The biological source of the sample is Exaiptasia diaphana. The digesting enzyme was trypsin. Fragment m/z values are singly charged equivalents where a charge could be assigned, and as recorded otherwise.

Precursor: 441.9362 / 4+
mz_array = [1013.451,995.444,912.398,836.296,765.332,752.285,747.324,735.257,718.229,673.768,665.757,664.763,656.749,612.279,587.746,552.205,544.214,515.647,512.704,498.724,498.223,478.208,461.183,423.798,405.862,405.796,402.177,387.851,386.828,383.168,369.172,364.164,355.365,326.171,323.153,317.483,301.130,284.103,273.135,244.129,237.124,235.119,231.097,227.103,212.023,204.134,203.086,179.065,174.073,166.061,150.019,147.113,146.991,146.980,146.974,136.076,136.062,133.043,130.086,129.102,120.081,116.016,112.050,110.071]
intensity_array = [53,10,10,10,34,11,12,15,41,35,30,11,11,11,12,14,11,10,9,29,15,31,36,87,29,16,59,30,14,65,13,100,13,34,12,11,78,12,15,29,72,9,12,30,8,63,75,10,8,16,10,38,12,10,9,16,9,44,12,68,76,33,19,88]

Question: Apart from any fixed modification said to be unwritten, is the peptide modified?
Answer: Yes. Modification(s): carbamidomethylation on C9 and carbamidomethylation on C12.

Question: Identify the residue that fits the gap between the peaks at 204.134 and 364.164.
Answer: Here the gap is 160.030, a match for cysteine (C) with carbamidomethylation with its residue mass of 160.031.

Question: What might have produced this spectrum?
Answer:
  TYHPEHFTC[Carbamidomethyl]NNC[Carbamidomethyl]GK - 0.99

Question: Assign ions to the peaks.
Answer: 147.113 y1, 204.134 y2, 364.164 y3, 478.208 y4, 752.285 y6, 402.177 b3, 765.332 b6, 383.168 b6²⁺, 912.398 b7, 1013.451 b8, 129.102 y1-H2O, 130.086 y1-NH3, 174.073 y3-NH3²⁺, 461.183 y4-NH3, 231.097 y4-NH3²⁺, 735.257 y6-NH3, 836.296 y7-NH3, 673.768 y11-NH3²⁺, 747.324 b6-H2O, 995.444 b8-H2O, 498.223 b8-H2O²⁺, 237.124 a2, 227.103 int PE, 235.119 int HP, 273.135 int YH-CO, 301.130 int YH, 612.279 int PEHFT, 110.071 immonium H, 120.081 immonium F, 133.043 immonium C(cam), 136.076 immonium Y

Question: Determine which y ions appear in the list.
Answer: y1, y2, y3, y4 and y6.

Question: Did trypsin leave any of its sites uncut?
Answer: No missed cleavages.

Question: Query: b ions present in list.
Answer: b3, b6, b7 and b8.